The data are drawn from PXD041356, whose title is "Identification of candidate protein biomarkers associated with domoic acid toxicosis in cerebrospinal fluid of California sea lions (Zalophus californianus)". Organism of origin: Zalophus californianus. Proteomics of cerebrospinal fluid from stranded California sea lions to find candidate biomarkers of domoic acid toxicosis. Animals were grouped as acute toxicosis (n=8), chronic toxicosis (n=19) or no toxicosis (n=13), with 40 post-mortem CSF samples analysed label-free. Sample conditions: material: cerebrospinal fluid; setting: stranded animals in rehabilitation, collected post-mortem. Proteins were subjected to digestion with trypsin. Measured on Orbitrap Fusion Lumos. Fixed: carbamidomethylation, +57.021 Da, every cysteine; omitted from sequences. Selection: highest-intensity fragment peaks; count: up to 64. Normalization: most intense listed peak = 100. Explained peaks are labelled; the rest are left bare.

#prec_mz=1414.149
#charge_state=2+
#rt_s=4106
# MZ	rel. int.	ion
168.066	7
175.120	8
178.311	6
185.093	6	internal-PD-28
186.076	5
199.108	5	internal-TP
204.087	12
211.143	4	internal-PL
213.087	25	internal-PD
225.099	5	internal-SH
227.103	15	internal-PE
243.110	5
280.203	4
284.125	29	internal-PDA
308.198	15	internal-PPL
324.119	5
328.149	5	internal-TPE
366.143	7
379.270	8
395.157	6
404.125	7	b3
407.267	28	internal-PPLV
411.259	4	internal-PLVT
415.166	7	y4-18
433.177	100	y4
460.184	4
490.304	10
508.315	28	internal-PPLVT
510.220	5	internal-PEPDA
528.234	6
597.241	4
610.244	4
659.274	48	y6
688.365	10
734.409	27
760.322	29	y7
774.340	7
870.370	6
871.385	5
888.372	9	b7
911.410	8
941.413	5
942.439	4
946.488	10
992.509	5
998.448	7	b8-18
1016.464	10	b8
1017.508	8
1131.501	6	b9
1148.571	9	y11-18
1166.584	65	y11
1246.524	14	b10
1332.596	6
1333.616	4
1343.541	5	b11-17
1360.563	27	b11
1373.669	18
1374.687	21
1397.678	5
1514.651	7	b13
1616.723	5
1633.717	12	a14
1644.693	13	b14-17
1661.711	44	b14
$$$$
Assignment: NECFLSHKDDNPGFPPLVTPEPDAM [90%]
PTMs: only the fixed ones
Formula: C124H183N31O41S2
Calculated mass: 2826.2629 Da
Protein: Albumin (ALB, A0A6J2DJK1)
Position in protein: 123-147
Protein's organism: Zalophus californianus
Specificity: one end was not made by the enzyme
Order not shown by the fragments: N1-C3, F4-H7, P12-G13, P15-V18, P20-E21, P22-M25